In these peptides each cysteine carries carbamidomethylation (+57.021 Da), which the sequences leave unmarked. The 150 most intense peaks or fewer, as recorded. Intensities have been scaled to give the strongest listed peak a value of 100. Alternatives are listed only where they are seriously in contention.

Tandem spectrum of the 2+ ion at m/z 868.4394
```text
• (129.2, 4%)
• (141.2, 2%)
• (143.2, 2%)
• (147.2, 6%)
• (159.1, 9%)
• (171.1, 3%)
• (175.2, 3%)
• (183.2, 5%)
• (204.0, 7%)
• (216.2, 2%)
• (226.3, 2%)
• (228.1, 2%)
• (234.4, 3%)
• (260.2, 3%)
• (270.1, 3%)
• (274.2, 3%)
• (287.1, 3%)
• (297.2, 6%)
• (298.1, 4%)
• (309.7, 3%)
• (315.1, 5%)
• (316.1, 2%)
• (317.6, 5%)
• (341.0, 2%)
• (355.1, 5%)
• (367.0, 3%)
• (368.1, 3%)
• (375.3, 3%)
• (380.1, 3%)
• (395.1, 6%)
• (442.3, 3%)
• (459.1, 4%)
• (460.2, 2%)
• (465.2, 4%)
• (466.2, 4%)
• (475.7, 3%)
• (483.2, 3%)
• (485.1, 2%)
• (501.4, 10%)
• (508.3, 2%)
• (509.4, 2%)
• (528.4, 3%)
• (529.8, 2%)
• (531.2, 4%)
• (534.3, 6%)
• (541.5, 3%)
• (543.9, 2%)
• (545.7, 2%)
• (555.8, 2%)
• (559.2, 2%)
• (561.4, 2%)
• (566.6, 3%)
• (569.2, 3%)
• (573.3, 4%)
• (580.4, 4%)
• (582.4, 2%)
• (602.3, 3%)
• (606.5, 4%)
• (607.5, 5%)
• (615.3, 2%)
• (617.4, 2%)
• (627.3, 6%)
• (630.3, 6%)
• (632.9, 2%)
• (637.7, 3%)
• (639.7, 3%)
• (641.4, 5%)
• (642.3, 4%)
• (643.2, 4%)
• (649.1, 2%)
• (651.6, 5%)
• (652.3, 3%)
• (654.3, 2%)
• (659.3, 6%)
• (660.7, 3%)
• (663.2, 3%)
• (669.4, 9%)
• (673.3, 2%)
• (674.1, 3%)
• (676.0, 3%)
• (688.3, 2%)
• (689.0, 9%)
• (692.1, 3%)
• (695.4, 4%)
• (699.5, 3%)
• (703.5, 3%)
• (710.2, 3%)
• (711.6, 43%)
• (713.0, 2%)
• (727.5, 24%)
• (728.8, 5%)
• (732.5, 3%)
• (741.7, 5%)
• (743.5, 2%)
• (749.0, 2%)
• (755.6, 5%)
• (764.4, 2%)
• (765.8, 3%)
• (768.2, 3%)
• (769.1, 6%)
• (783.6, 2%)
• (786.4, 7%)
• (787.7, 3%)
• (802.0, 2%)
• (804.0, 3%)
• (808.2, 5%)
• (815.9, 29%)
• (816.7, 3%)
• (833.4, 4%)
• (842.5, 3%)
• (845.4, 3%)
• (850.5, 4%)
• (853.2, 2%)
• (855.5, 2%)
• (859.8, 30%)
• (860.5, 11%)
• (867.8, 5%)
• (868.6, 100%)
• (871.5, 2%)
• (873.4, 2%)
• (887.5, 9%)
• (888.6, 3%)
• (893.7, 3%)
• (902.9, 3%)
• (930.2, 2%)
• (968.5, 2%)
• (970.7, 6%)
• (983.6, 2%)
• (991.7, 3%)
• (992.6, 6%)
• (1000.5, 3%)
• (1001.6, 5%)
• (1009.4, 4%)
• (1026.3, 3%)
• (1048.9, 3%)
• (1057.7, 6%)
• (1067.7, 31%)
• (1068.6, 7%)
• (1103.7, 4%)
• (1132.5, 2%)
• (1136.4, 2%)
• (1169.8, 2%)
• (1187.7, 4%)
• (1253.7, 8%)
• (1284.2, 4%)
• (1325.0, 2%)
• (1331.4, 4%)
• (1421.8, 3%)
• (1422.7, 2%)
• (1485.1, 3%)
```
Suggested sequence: QADPAWPKDPEVVQR
Reliability: 99%
Share of listed intensity explained: 32% | Cleavages seen: 9 of 14 | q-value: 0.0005 | Observed mass: 1734.864 Da | Order not fixed by the main ion series: Q1-A2, P4-A5, P10-E11, V12-Q14
Peaks accounted for:
y1	175.2
y4	501.4
y6	727.5
y7	842.5
y8	970.7
y9	1067.7
y9++	534.3
y10	1253.7
y12	1421.8
y12++	711.6
y13++	769.1
b3	315.1
b5	483.2
b6	669.4
b2-NH3	183.2
b3-H2O	297.2
b4-NH3	395.1
b5-H2O	465.2
b5-NH3	466.2
b6-NH3	652.3
b9-NH3	992.6
a6	641.4
precursor-H2O++	859.8
Imm-W	159.1
y9 13C	1068.6
y12 13C	1422.7

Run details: The origin of the sample is Methylorubrum extorquens PA1. The sample: strain: PA1; material: bacterial cells. Cleaved with trypsin. Instrument and fragmentation method: Orbitrap Fusion, HCD. Fragment m/z values are accurate only to about 0.5.